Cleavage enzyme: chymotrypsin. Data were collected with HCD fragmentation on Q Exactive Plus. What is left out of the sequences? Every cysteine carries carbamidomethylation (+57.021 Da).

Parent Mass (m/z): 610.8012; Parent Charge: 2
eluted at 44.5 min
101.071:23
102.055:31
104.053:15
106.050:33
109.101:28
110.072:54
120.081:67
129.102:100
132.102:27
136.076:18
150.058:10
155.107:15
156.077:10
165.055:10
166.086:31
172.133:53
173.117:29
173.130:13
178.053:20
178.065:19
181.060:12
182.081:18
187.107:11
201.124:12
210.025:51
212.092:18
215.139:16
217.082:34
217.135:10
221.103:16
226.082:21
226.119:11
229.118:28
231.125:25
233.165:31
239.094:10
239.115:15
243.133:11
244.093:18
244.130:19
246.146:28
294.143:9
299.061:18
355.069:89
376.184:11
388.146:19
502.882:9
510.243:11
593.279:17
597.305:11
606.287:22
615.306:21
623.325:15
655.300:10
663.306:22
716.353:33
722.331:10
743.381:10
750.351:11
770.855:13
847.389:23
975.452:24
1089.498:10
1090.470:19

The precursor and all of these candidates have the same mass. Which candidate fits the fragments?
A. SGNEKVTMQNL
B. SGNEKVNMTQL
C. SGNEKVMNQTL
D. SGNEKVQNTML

Best fit: A
Matching b and y ions: 9 for A, 5 for B, 5 for C and 6 for D.

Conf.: 99%
Ion assignments:
101.071: imm(Q)
102.055: imm(E)
104.053: imm(M)
132.102: y1
229.118: y2-NH3
246.146: y2
388.146: b4
597.305: b6-H2O
606.287: y5
615.306: b6
716.353: b7
847.389: b8
975.452: b9
1089.498: b10